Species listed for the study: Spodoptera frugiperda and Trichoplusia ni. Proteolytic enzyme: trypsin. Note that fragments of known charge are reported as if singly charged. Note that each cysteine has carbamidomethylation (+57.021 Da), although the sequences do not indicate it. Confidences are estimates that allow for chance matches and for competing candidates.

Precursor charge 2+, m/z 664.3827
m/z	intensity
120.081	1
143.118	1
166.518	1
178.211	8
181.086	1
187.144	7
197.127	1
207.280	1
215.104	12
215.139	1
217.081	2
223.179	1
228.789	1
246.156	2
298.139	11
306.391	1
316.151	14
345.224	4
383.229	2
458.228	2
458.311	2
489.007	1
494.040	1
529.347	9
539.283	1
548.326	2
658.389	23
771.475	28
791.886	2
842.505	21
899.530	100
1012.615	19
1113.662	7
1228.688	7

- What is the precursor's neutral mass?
  1326.751 Da, where the mass equals 2 times (m/z − 1.00728).

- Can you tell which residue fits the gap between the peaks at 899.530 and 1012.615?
  It works out to 113.085, which fits leucine or isoleucine (L/I) (residue mass 113.084).

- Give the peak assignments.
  {"246.156": "y2 +AR", "345.224": "y3 +V", "458.311": "y4 +L", "529.347": "y5 +A", "658.389": "y6 +E", "771.475": "y7 +L", "842.505": "y8 +A", "899.530": "y9 +G", "1012.615": "y10 +L", "1113.662": "y11 +T", "1228.688": "y12 +D", "215.104": "b2 +VD", "316.151": "b3 +T", "548.326": "y11-H2O²⁺", "298.139": "b3-H2O", "539.283": "b6-H2O", "187.144": "internal-TL-CO", "197.127": "internal-TL-H2O", "215.139": "internal-TL", "217.081": "internal-DT"}

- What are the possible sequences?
  VDTLGALEALVAR
Estimated probability: 99%
Runners-up: none found

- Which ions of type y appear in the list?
  y2, y3, y4, y5, y6, y7, y8, y9, y10, y11 and y12.

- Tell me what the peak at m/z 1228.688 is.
  The m/z 1228.688 peak is y12, meaning the last 12 residues (DTLGALEALVAR), charge 1+.

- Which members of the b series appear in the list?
  b2 and b3.

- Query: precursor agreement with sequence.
  From the calculated m/z, 664.3826, an error of +0.1 ppm follows.